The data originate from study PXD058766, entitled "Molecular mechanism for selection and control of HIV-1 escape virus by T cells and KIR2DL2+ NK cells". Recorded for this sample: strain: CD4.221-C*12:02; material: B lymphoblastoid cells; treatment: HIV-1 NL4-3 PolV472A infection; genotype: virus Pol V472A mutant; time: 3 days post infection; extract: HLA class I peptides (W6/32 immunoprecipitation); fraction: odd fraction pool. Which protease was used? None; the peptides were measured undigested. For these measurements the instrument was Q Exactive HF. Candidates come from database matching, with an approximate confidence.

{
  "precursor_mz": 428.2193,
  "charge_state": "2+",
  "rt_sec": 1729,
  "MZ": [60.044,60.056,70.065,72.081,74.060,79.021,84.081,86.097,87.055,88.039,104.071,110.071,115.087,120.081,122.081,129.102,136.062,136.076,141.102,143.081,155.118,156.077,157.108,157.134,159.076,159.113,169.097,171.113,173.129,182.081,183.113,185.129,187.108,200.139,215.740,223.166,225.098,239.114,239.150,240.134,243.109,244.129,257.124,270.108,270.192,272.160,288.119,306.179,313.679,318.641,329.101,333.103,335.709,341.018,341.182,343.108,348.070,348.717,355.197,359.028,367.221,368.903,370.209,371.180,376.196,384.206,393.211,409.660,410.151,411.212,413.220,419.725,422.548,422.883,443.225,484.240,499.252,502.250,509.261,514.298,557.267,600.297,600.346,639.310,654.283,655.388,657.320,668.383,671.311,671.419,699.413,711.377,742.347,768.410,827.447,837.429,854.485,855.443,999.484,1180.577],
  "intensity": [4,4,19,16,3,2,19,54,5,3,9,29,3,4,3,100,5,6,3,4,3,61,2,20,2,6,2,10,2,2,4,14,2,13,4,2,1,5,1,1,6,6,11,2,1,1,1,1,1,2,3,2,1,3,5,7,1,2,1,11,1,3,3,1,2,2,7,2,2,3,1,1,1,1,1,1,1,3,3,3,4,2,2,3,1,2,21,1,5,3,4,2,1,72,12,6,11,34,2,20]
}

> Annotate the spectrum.
S immonium = 60.044; L/I immonium = 86.097; N immonium = 87.055; H immonium = 110.071; y1 = 156.077; a2 = 157.134; b2 = 185.129; y2-H2O = 225.098; y2 = 243.109; y4 = 443.225; y6 = 557.267; y7-NH3 = 654.283; y7 = 671.311; y8 = 742.347

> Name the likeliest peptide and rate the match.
{"LANGGSLSH": 0.99}

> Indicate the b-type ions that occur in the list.
b2.